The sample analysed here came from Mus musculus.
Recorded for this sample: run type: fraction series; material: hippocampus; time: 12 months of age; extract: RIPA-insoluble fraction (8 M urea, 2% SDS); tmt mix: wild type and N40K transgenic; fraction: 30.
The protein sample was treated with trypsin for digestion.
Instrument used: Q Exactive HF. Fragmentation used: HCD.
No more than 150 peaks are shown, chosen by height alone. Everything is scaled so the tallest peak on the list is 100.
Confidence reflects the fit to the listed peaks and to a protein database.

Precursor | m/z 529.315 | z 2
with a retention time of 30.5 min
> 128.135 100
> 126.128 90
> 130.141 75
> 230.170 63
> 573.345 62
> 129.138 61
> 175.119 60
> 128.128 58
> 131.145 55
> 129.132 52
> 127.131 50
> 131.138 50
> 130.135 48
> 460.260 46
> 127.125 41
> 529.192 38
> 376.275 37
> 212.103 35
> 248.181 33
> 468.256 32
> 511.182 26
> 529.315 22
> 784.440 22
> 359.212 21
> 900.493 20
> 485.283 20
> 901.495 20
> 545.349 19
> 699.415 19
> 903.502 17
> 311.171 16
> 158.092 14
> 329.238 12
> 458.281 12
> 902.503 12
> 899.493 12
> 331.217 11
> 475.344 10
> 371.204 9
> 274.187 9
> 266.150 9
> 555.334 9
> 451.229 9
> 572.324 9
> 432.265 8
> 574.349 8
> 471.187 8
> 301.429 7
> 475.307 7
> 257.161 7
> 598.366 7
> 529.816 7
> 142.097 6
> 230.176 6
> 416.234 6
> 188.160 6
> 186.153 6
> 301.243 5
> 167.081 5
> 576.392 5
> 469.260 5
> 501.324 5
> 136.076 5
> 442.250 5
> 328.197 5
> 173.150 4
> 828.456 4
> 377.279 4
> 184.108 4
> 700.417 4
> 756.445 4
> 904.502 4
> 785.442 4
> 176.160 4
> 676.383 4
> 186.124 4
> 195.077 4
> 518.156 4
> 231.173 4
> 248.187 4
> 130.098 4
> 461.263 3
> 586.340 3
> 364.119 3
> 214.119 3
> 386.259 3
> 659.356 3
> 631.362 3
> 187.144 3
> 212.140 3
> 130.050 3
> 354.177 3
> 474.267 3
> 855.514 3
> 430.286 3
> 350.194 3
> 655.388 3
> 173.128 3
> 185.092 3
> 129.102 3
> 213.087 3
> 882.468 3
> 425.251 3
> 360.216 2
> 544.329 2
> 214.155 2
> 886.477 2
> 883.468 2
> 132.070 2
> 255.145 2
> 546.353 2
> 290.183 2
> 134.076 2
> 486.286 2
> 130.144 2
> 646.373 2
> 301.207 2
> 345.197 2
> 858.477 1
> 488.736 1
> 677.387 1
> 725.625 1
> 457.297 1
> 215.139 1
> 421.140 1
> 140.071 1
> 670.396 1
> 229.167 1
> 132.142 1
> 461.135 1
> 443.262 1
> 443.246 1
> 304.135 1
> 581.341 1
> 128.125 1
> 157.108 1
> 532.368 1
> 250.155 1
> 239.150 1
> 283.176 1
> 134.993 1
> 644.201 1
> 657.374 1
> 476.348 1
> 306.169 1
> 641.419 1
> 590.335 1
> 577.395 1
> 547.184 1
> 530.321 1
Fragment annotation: reporter 128.135, reporter 126.128, reporter 130.141, tag ion 230.170, b3+ 573.345, reporter 129.138, y1+ 175.119, reporter 128.128, reporter 131.145, reporter 129.132, reporter 127.131, reporter 131.138, reporter 130.135, b2+ 460.260, reporter 127.125, internal PN 212.103, y4-NH3+ 468.256, p++ 529.315, b5+ 784.440, b1+ 359.212, y4+ 485.283, a3+ 545.349, y6+ 699.415, internal PNV 311.171, y1-NH3+ 158.092, a1+ 331.217, y3-NH3+ 371.204, y2+ 274.187, b3-H2O+ 555.334, a2+ 432.265, b3+ M+1 574.349, y2-NH3+ 257.161, y5+ 598.366, p++ M+1 529.816, y4-NH3+ M+1 469.260, b2-H2O+ 442.250, internal PN-CO 184.108, y6+ M+1 700.417, a5+ 756.445, b5+ M+1 785.442, internal NV-CO 186.124, tag ion M+1 231.173, b2+ M+1 461.263, internal NV 214.119, internal TL-CO 187.144, b1+ M+1 360.216, a3+ M+1 546.353, y4+ M+1 486.286, reporter 130.144, internal TL 215.139, b4+ 670.396, reporter M+1 132.142, y5-NH3+ 581.341, reporter 128.125, y1-H2O+ 157.108, p++ M+2 530.321
Interpretation: [TMT6plex]-ETLPNVR
Confidence: 0.99
Close rivals: none
Modifications: a TMT 6/10/11-plex tag on the N-terminus
Formula: C43[13C]4H81N12[15N]O14
Monoisotopic mass: 1056.6130 Da
Matched intensity: 71%
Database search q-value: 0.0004
Observed mass: 1056.615 Da